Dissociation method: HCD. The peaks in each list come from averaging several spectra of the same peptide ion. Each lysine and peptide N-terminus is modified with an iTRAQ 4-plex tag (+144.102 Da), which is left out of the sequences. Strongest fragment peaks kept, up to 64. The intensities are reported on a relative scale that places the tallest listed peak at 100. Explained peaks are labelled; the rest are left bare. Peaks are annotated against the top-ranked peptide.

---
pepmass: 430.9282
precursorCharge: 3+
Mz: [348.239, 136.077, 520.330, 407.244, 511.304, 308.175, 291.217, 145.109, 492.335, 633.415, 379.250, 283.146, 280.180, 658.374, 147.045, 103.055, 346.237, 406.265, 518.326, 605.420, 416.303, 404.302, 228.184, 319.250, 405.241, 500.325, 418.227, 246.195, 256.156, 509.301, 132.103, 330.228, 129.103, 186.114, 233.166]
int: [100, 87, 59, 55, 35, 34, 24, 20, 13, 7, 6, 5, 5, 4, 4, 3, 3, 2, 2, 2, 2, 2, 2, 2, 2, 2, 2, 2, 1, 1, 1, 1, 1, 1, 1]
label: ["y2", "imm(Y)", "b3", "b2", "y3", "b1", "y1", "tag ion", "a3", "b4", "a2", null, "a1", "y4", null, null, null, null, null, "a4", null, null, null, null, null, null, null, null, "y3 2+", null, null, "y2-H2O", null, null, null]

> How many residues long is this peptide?
Residues: 8.

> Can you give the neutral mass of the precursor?
1289.763 Da, obtained as 3 × (m/z − 1.00728).

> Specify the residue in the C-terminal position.
That is lysine (K).

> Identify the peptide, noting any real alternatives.
YVLLFYGK (99%)

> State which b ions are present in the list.
b1, b2, b3 and b4.

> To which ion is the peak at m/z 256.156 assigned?
That peak, m/z 256.156, is y3 2+: the last 3 residues (YGK), charge 2+.

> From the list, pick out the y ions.
y1, y2, y3 and y4.